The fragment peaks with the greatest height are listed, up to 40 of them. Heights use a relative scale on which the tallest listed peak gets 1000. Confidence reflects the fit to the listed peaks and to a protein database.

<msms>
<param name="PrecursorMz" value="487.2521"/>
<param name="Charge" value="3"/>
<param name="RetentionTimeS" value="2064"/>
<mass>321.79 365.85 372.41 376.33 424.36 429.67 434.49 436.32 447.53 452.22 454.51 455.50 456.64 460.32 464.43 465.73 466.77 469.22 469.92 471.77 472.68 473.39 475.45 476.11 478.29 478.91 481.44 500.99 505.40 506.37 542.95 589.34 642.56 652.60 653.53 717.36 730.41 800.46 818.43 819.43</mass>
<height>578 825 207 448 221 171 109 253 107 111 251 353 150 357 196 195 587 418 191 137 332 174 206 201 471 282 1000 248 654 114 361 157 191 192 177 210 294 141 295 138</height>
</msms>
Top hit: [TMT6plex]-DDEGATHEK[TMT6plex], 0.99
Mods: a TMT 6/10/11-plex tag on the N-terminus and a TMT 6/10/11-plex tag on K9 | Elemental formula: C55[13C]8H100N14[15N]2O23 | Theoretical neutral mass: 1458.7356 Da | Bonds covered: 6 of 8 | From protein: AP-3 complex subunit delta-1 (Ap3d1, O54774) | Location: 1073-1081 | Measured neutral mass: 1458.734 Da
Ions assigned: y3^2 (321.79), y4^2 (372.41), y1 (376.33), y6^2 (436.32), b2 (460.32), b7-H2O^2 (469.22), b7^2 (478.29), prec-H2O^3 (481.44), y7^2 (500.99), y2 (505.40), y2 isotope (506.37), b8^2 (542.95), b3 (589.34), y3 (642.56), b5 (717.36), b6 (818.43), b6 isotope (819.43)

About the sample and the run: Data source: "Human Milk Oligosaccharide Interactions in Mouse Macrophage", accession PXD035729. The sample was prepared from Mus musculus. The sample: strain: RAW 264.7; material: macrophage cells; extract: streptavidin enrichment of probe-crosslinked proteins. Digestion enzyme: trypsin. Fragmentation by CID. Expect fragment mass errors of up to 0.5 m/z.